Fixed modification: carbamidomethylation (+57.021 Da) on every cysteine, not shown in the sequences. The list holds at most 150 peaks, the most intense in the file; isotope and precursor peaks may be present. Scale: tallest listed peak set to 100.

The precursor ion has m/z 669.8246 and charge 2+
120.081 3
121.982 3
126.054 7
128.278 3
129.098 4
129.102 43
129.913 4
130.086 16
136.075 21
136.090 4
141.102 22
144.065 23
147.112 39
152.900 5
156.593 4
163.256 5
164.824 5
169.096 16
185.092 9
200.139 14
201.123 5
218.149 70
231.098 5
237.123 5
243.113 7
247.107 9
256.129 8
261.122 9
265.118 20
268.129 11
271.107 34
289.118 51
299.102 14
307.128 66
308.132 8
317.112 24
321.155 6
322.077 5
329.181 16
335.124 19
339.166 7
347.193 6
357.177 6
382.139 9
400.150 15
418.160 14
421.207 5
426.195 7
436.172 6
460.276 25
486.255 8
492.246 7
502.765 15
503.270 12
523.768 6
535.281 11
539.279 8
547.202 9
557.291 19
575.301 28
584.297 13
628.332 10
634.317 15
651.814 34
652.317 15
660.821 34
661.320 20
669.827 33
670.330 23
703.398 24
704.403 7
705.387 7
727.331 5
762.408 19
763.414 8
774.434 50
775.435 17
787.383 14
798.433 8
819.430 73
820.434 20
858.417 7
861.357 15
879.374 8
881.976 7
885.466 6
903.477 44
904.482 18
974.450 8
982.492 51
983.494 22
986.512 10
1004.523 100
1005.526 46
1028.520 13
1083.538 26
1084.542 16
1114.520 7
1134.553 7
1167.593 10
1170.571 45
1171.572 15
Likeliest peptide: [+42.0106]-EYTEAKDLEAK (prob. 85%); else other (prob. 15%)
Modifications: acetylation on the N-terminus
Molecular formula: C58H91N13O23
Precursor error: -0.3 ppm
Matched intensity: 57%
Bond coverage: 10 of 10
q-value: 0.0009
Peaks accounted for: y(1)-H2O (129.102); y(1)-NH3 (130.086); Imm-Y (136.075); a(1) (144.065); y(1) (147.112); y(2)-H2O (200.139); y(2)-NH3 (201.123); y(2) (218.149); int TE (231.098); int YT-CO (237.123); int YT-H2O (247.107); int YT (265.118); a(2) (307.128); a(2) M+1 (308.132); b(2)-H2O (317.112); y(3)-H2O (329.181); b(2) (335.124); y(3) (347.193); b(3)-H2O (418.160); b(3) (436.172); y(4) (460.276); int KDLE (486.255); y(9)²⁺ (502.765); y(9)²⁺ M+1 (503.270); b(4)-H2O (547.202); y(5)-H2O (557.291); y(5) (575.301); y(10)²⁺ (584.297); precursor-H2O²⁺ (660.821); precursor-H2O²⁺ M+1 (661.320); precursor²⁺ (669.827); precursor²⁺ M+1 (670.330); y(6) (703.398); y(6) M+1 (704.403); y(7) (774.434); y(7) M+1 (775.435); b(7)-H2O (861.357); b(7) (879.374); y(8)-H2O (885.466); y(8) (903.477); y(8) M+1 (904.482); b(8)-H2O (974.450); y(9)-H2O (986.512); y(9) (1004.523); y(9) M+1 (1005.526); y(10) (1167.593)

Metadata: Organism of origin: Flavobacterium johnsoniae UW101. Sample details: strain: UW101; extract: SDS-PAGE gel bands, trypsin digest. Proteins were cut into peptides with trypsin. Measurements were performed with Orbitrap Fusion Lumos as the instrument.